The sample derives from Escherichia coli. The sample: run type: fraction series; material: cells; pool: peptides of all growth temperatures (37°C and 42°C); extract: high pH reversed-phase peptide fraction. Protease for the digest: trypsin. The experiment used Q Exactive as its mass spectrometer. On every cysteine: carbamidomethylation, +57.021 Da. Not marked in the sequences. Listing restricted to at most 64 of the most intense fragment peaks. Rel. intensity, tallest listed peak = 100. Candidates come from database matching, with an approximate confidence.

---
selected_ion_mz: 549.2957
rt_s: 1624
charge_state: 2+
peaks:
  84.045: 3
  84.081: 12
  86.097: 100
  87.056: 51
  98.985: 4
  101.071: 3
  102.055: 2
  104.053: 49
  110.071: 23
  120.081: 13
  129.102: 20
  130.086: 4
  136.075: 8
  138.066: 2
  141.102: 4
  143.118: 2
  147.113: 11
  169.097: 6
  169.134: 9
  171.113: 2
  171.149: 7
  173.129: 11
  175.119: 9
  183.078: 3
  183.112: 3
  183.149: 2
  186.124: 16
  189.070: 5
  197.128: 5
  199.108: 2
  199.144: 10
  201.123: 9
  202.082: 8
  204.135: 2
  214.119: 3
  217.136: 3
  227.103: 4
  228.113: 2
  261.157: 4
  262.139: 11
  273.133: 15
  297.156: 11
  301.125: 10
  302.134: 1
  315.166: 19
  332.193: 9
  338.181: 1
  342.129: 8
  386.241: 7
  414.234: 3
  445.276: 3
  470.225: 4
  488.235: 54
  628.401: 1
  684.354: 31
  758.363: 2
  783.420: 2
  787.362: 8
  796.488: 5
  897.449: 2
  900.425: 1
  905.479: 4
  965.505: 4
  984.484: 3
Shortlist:
* ISNVPVPEDK	firm
Elemental formula: C48H80N12O17 | Intensity explained: 64% | Bonds covered: 6 of 9 | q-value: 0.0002 | Order taken from the database: I1-S2, P5-V6, P7-E8
What each peak is:
147.113	y1
262.139	y2
488.235	y4
684.354	y6
783.420	y7
201.123	b2
315.166	b3
414.234	b4
129.102	y1-H2O
130.086	y1-NH3
470.225	y4-H2O
183.112	b2-H2O
297.156	b3-H2O
173.129	a2
386.241	a4
169.134	int(VP-CO)
186.124	int(NV-CO)
197.128	int(VP)
199.108	int(PE-CO)
202.082	int(SN)
214.119	int(NV)
227.103	int(PE)
342.129	int(PED)
84.045	immonium E-H2O
84.081	immonium K-NH3
86.097	immonium L/I
87.056	immonium N
102.055	immonium E